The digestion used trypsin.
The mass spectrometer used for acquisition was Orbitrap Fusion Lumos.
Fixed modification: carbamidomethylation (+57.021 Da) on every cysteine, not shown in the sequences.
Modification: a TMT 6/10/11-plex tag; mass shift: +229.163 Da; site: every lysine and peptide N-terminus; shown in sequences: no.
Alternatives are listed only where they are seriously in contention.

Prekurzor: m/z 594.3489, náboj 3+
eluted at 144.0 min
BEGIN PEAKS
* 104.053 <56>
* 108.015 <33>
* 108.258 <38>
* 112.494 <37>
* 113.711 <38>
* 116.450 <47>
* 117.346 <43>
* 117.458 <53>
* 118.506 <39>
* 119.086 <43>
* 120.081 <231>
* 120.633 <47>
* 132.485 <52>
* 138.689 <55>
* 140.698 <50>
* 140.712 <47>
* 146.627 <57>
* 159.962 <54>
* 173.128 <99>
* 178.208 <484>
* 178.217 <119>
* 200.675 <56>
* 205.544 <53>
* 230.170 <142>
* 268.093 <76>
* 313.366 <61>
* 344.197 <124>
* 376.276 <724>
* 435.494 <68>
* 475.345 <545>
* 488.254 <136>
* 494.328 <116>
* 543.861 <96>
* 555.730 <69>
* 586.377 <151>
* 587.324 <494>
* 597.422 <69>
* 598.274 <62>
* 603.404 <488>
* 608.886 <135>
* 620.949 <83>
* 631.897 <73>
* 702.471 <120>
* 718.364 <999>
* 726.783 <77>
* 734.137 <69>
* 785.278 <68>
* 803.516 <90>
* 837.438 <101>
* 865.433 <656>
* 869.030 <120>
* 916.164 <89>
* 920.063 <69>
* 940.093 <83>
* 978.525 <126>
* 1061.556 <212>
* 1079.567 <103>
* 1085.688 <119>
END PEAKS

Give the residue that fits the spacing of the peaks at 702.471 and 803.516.
The spacing comes out at 101.045. That corresponds to threonine (T), residue mass 101.048.

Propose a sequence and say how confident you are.
EEVMFLTVQVK (confidence 0.99)

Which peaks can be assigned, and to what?
ion	m/z
imm. M	104.053
imm. F	120.081
cleaved tag	230.170
y1	376.276
y2	475.345
b2	488.254
y3-NH3	586.377
b3	587.324
y3	603.404
y4	702.471
b4	718.364
y5	803.516
a5	837.438
b5	865.433
b6	978.525
b7-H2O	1061.556
b7	1079.567

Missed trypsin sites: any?
The peptide contains none.

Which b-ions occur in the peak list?
b2, b3, b4, b5, b6 and b7.

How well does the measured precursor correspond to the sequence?
The computed m/z is 594.3476; the error is therefore +2.1 ppm.